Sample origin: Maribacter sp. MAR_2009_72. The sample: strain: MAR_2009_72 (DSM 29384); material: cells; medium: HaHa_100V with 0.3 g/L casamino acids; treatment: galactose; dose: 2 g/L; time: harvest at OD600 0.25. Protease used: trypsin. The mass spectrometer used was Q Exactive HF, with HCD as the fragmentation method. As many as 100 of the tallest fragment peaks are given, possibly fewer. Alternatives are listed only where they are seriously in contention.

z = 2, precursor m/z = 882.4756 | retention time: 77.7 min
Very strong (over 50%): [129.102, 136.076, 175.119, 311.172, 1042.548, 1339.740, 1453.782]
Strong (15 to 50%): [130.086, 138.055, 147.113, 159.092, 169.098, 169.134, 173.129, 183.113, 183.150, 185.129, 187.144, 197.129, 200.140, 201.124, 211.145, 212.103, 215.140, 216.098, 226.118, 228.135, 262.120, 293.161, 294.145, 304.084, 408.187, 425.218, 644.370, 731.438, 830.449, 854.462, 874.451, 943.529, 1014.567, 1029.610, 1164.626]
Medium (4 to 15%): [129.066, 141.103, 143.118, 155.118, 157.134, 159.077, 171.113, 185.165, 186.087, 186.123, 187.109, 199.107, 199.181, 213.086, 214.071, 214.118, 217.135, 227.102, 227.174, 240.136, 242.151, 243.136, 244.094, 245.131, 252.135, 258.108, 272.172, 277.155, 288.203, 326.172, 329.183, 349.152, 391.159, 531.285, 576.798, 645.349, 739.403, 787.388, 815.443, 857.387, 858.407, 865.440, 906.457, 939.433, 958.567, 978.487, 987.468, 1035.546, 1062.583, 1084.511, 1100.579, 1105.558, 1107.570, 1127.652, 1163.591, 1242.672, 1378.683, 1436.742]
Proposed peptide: NPVNPDLALWLGGIER
P(correct): 0.99
Alternative assignments: none close
Modified residues: none; Chemical formula: C80H126N22O23; Theoretical neutral mass: 1762.9366 Da; Mass error: +0.0 ppm; Share of listed intensity explained: 31%; Bond coverage: 11 of 15; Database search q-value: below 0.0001; Observed mass: 1762.937 Da; Stretches of unproven order: N1-P2, G12-E15
Ions assigned:
m/z 159.092: imm W
m/z 175.119: y1
m/z 212.103: b2
m/z 228.135: internal LGG
m/z 293.161: b3-18
m/z 294.145: b3-17
m/z 311.172: b3
m/z 326.172: internal PDL
m/z 408.187: b4-17
m/z 425.218: b4
m/z 531.285: y5
m/z 644.370: y6
m/z 830.449: y7
m/z 943.529: y8
m/z 1014.567: y9
m/z 1127.652: y10
m/z 1242.672: y11
m/z 1339.740: y12
m/z 1436.742: y13-17
m/z 1453.782: y13